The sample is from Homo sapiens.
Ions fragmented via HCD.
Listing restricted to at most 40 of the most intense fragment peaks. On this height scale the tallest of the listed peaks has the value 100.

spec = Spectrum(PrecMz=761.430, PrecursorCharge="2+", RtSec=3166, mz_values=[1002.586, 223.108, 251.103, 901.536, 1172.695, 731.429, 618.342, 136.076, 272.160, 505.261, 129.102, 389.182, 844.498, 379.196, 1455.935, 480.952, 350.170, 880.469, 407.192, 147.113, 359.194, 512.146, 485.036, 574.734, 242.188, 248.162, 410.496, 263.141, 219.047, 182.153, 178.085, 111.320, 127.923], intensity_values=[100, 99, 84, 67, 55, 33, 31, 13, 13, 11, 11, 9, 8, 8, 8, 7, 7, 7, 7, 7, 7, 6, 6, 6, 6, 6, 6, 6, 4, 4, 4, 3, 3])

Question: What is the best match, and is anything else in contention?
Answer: SYVGITGILLQETK
Match confidence: 0.99

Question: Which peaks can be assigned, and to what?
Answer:
* 147.113 = y1
* 248.162 = y2
* 505.261 = y4
* 618.342 = y5
* 731.429 = y6
* 901.536 = y8
* 1002.586 = y9
* 1172.695 = y11
* 251.103 = b2
* 350.170 = b3
* 407.192 = b4
* 129.102 = y1-H2O
* 359.194 = y3-H2O
* 389.182 = b4-H2O
* 223.108 = a2
* 379.196 = a4
* 263.141 = internal YV
* 272.160 = internal GIT
* 136.076 = immonium Y